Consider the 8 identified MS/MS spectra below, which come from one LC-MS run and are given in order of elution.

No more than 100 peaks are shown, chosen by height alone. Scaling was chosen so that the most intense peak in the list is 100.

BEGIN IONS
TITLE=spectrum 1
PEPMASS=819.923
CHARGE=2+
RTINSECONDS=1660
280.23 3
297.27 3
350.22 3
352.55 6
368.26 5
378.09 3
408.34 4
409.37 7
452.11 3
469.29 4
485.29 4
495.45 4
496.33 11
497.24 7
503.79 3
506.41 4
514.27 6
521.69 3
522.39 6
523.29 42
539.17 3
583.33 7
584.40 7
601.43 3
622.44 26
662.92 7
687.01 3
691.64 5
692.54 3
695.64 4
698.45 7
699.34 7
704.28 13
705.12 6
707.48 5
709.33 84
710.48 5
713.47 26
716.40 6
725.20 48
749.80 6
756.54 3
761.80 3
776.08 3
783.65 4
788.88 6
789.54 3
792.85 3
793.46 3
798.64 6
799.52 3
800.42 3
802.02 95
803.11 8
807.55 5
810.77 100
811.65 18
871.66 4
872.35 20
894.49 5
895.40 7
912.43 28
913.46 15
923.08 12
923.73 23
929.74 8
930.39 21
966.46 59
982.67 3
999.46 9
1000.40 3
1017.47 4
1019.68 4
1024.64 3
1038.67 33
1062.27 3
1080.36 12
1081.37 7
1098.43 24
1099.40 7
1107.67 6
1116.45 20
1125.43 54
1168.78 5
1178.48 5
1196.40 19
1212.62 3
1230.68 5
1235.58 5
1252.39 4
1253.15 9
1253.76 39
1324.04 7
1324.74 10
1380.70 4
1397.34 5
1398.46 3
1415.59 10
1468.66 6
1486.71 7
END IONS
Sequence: VNTAGASDTLSVNGQAK(+6)
Certainty: confident
Competing matches: none
Calculated monoisotopic mass: 1637.8316 Da
Ion assignments:
parent-H2O++ 810.77
y7 709.33
y11 1125.43
y5 523.29
y13 1253.76
y10 1038.67
b10-H2O 912.43
y6 622.44
y15++ 713.47
b12-H2O 1098.43
y9 923.73
b10 930.39
b12 1116.45
y12 1196.40
y15-H2O++ 704.28
b6-H2O 496.33
b15 1415.59
y14 1324.74
b11-H2O 999.46
y4 409.37
b7-H2O 583.33
b16 1486.71
b8-NH3 699.34
b6 514.27
b8 716.40
b16-H2O 1468.66
b4-H2O 368.26
y7 isotope 710.48
y12-H2O 1178.48
y13-H2O 1235.58
b13 1230.68
b11 1017.47
b13-H2O 1212.62
b7 601.43

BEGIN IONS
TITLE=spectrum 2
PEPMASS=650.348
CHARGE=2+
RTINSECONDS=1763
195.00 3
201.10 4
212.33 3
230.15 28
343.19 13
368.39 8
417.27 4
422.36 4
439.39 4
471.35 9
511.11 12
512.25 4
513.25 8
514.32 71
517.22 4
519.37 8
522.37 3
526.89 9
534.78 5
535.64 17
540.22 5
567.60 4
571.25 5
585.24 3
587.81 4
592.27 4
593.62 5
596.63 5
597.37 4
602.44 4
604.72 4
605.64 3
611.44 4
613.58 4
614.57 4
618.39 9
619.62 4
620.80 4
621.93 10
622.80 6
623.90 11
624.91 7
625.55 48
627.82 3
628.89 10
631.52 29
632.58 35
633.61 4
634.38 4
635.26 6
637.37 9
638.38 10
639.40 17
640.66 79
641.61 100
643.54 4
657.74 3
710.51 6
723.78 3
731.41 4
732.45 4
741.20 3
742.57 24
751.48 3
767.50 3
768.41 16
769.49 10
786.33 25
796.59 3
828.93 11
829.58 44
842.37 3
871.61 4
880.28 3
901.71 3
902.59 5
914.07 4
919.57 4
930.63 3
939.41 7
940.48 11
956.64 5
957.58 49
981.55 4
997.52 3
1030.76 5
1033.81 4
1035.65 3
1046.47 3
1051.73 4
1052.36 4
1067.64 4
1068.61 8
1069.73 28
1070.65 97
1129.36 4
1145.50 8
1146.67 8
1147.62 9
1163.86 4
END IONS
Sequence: TQIQSVEPYTK(+6)
Certainty: confident
Competing matches: none
Calculated monoisotopic mass: 1298.6814 Da
Ion assignments:
parent-H2O++ 641.61
y9 1070.65
y4 514.32
y8 957.58
y7 829.58
b2 230.15
b7 786.33
y6 742.57
b6-H2O 639.40
b7-H2O 768.41
b3 343.19
y8-NH3 940.48
b7-H2O isotope 769.49
b10 1147.62
y9-H2O++ 526.89
b4 471.35
y3 417.27
b9 1046.47

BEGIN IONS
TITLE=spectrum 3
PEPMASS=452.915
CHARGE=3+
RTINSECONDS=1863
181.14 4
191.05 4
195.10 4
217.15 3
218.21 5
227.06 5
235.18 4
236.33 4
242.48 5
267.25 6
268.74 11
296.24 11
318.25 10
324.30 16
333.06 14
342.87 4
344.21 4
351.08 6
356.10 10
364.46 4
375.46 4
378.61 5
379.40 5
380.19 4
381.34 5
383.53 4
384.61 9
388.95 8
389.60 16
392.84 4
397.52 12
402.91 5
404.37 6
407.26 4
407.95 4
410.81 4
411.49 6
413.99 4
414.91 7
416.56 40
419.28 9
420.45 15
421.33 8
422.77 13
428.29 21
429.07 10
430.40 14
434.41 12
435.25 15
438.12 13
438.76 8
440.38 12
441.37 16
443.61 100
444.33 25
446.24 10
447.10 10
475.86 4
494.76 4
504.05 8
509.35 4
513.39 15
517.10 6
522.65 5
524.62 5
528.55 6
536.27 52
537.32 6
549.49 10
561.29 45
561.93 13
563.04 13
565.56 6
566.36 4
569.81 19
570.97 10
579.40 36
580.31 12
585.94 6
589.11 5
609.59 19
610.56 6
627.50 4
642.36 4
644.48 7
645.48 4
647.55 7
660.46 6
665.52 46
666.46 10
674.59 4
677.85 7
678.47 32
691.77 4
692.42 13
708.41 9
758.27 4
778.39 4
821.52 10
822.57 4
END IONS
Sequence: TK(+6)DDIIEFAHR(+6)
Certainty: confident
Competing matches: none
Calculated monoisotopic mass: 1355.7236 Da
Ion assignments:
y4 536.27
y5 665.52
y9++ 561.29
b5 579.40
b6 692.42
b5 isotope 580.31
y4++ 268.74
y2 318.25
b7 821.52
y5 isotope 666.46
y7++ 446.24
y8++ 504.05
y4 isotope 537.32
y1 181.14
b7 isotope 822.57
b2 236.33

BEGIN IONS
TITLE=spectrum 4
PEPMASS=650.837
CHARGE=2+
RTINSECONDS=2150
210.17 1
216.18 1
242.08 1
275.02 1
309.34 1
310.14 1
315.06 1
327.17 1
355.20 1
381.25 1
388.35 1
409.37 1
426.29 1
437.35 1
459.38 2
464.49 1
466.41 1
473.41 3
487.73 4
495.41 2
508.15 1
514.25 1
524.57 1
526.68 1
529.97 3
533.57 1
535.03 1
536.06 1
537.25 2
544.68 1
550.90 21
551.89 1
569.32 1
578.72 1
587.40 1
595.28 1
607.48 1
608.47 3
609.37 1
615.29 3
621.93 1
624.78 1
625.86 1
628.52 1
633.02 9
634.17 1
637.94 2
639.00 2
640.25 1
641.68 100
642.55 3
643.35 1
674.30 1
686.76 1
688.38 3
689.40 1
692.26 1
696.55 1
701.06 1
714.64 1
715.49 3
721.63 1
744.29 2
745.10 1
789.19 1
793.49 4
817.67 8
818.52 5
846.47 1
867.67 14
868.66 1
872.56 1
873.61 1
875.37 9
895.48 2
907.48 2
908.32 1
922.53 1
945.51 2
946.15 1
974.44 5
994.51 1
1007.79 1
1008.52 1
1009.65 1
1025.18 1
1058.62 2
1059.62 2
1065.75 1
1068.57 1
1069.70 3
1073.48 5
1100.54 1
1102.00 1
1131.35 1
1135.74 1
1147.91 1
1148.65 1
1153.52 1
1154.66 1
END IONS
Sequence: QVVVC(cam)GYGEVGK(+6)
Certainty: confident
Competing matches: none
Calculated monoisotopic mass: 1299.6589 Da
Ion assignments:
parent-H2O++ 641.68
y8 875.37
y9++ 487.73
y7 715.49
a6 615.29

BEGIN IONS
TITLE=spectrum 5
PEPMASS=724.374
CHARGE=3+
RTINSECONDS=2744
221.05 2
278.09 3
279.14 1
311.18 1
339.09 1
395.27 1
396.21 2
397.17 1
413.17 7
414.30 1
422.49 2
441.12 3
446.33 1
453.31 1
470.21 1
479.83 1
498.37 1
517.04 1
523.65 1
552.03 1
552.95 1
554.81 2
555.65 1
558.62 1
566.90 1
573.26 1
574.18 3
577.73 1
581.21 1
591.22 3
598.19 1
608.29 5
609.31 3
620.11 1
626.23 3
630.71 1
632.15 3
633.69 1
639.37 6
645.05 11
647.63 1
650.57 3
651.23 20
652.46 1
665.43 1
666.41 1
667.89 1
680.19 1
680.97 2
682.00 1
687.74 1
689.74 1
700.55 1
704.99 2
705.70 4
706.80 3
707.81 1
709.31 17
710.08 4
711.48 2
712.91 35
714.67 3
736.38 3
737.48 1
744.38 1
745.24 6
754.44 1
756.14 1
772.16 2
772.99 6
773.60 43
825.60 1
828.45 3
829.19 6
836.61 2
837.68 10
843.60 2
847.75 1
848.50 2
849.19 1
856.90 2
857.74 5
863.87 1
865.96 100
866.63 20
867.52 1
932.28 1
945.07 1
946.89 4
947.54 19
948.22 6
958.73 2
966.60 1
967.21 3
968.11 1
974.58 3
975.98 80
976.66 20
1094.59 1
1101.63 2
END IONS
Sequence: GYGYGQGAGTLSTDK(+6)GESLGIK(+6)
Certainty: confident
Competing matches: none
Calculated monoisotopic mass: 2170.0945 Da
Ion assignments:
y18++ 865.96
y20++ 975.98
y16++ 773.60
y20+++ 651.23
y19++ 947.54
y7 or y14++ 709.31
y20-H2O+++ 645.05
y17++ 837.68
y15++ 745.24
b6-H2O 608.29
b4 441.12
b6 626.23
b3 278.09
b2 221.05

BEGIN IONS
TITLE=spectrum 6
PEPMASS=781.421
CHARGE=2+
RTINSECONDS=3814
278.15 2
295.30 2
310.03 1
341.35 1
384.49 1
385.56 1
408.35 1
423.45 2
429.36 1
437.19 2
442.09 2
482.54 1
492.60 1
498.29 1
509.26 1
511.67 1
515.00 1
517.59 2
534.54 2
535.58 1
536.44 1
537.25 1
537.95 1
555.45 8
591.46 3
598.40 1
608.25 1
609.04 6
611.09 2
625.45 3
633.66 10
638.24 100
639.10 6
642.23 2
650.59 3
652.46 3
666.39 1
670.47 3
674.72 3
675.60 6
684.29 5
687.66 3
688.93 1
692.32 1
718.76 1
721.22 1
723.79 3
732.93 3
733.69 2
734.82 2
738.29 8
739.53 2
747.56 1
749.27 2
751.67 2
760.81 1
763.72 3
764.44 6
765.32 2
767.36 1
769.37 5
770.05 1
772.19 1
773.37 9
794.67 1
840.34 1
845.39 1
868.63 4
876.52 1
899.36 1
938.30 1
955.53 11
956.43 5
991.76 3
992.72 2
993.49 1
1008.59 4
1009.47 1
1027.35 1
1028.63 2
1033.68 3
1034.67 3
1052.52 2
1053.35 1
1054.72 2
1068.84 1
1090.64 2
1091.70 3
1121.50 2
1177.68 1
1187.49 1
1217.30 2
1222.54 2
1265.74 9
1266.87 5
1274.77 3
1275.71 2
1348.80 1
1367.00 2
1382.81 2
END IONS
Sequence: STVPSGPPMTAILER(+6)
Certainty: confident
Competing matches: none
Calculated monoisotopic mass: 1560.8277 Da
Ion assignments:
y12++ 638.24
b10 955.53
parent-NH3++ 773.37
y14++ 738.29
b10 isotope 956.43
b11-H2O 1008.59
y9 1033.68
y12 1274.77
y13++ 687.66
y12 isotope 1275.71
y9++ 517.59
b11-H2O isotope 1009.47

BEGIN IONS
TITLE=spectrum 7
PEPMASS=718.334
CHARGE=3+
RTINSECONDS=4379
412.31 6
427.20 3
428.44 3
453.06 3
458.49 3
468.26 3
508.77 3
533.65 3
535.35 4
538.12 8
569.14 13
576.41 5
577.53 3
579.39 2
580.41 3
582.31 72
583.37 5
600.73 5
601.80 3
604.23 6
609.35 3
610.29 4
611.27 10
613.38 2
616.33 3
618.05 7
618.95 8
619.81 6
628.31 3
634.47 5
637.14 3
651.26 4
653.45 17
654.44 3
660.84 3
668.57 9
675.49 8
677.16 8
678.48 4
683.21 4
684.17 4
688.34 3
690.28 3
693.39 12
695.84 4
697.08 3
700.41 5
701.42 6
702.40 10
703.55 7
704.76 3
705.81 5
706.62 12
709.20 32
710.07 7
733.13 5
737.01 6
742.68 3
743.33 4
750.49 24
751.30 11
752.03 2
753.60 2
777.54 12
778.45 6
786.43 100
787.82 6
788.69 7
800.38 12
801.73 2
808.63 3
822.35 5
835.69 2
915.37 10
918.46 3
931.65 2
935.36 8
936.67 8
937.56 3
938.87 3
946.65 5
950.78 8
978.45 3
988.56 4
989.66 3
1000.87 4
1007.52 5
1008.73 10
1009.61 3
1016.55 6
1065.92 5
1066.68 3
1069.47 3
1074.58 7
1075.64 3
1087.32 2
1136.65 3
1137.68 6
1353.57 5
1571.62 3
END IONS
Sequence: YAAC(cam)NAVGQMATDFAPGFQK(+6)
Certainty: confident
Competing matches: none
Calculated monoisotopic mass: 2151.9813 Da
Ion assignments:
b15++ 786.43
y5 582.31
b7 750.49
y6 653.45
b11++ 569.14
y7 800.38
y13-H2O++ 693.39
b15-H2O++ 777.54
b7 isotope 751.30
y8 915.37
y13++ 702.40
b13-H2O++ 668.57
b18++ 936.67
b9 935.36
y9 1016.55
y5 isotope 583.37
b13 1353.57
b6 651.26
y6 isotope 654.44
b15 1571.62
y14++ 752.03

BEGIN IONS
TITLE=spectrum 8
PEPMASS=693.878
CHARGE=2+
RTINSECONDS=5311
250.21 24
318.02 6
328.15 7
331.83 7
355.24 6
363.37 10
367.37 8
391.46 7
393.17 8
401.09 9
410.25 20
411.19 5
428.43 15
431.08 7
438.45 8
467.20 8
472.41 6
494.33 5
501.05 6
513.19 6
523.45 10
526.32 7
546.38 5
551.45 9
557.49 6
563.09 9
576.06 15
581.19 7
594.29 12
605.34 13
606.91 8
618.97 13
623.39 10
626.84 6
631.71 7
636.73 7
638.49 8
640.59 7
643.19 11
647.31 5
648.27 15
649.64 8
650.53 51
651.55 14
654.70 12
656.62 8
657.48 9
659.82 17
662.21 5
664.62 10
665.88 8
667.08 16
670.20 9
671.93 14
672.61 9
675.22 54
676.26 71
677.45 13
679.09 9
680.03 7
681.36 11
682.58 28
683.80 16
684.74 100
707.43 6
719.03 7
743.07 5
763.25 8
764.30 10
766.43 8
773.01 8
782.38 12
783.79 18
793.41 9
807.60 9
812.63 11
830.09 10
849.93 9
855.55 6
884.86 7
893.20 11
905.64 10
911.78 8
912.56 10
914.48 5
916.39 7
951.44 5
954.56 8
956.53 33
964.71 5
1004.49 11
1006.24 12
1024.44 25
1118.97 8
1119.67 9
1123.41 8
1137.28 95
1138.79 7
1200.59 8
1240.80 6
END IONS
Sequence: SVMLYVAEMIPK(+6)
Certainty: confident
Competing matches: none
Calculated monoisotopic mass: 1385.7394 Da
Ion assignments:
parent-H2O++ 684.74
y11++ 650.53
y8 956.53
b9 1024.44
y2 250.21
y5-H2O 605.34
b5 594.29
y3 363.37
y5 623.39
b7 764.30
y7 793.41
y10 1200.59
b3 318.02
y4 494.33

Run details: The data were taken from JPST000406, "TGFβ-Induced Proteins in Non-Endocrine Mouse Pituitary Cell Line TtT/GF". The biological source of the sample is Mus musculus. Recorded for this sample: strain: TtT/GF; material: cultured cells; silac mix: vehicle (light) and TGFβ (heavy); fraction: fraction 10. Cleaved with trypsin. The peptides were measured on LTQ Orbitrap. The fragment scans are low resolution (about ±0.5 m/z).